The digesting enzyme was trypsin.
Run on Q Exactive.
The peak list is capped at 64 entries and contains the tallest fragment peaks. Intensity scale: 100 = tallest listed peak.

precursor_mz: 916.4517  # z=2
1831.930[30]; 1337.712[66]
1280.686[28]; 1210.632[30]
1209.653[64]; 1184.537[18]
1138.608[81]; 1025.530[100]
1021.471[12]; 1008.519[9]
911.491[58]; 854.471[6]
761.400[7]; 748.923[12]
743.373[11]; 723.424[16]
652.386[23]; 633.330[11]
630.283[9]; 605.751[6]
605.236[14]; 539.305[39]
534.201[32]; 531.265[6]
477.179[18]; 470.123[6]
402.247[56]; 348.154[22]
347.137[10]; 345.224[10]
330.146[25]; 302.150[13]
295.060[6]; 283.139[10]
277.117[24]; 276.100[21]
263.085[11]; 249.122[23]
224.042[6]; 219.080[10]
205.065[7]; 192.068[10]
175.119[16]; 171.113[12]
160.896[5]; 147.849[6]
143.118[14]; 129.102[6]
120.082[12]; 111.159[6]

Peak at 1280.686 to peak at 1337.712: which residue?
The observed gap, 57.026, agrees with the residue mass of glycine (G), 57.021.

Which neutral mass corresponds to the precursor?
By the relation M = (m/z − 1.00728) × 2, M is 1830.889 Da.

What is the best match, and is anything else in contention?
EFAM(ox)GAALNGMALHGGLR
Confidence in the match: very strong, 99%

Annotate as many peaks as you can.
120.082 (immonium F), 143.118 (internal GL-CO), 171.113 (internal GL), 175.119 (y1), 205.065 (internal M(ox)G), 219.080 (internal AM(ox)), 249.122 (a2), 276.100 (internal AM(ox)G), 277.117 (b2), 330.146 (b3-H2O), 345.224 (y3), 347.137 (internal AM(ox)GA), 348.154 (b3), 402.247 (y4), 477.179 (b4-H2O), 534.201 (b5-H2O), 539.305 (y5), 605.236 (b6-H2O), 630.283 (b7-CH4SO), 652.386 (y6), 723.424 (y7), 743.373 (b8-CH4SO), 854.471 (y8), 911.491 (y9), 1008.519 (y10-NH3), 1025.530 (y10), 1138.608 (y11), 1209.653 (y12), 1280.686 (y13), 1337.712 (y14)

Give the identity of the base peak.
m/z 1025.530 corresponds to y10, i.e. the last 10 residues (NGMALHGGLR), charge 1+.